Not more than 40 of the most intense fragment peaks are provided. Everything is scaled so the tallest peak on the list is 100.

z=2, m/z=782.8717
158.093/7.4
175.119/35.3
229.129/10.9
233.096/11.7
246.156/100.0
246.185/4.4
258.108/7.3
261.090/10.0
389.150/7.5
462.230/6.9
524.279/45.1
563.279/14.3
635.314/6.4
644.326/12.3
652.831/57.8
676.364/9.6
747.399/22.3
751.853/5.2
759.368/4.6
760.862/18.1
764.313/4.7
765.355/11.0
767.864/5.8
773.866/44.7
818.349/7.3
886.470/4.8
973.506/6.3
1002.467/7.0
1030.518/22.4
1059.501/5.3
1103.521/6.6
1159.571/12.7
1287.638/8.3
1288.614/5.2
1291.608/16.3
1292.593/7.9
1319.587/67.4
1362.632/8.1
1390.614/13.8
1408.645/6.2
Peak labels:
175.119	y1
246.156	y2
462.230	y4
563.279	y5
676.364	y6
747.399	y7
524.279	y10++
652.831	y12++
261.090	b2
389.150	b3
818.349	b7
1002.467	b9
1103.521	b10
1319.587	b12
1390.614	b13
158.093	y1-NH3
229.129	y2-NH3
886.470	y8-NH3
973.506	y9-NH3
1030.518	y10-NH3
1159.571	y11-NH3
1287.638	y12-NH3
233.096	a2
1362.632	a13
773.866	prec-H2O++
258.108	EQ internal
Top candidate: MEQEGSRALTSEAR
Estimated confidence: 99%
Mods: none
Matched intensity: 83%
Cleavages seen: 9 of 13
Order taken from the database: M1-E2, G5-R7, S11-E12

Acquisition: Recorded for this sample: run type: standard. Fragmentation was done with HCD. Origin: chemical peptide synthesis.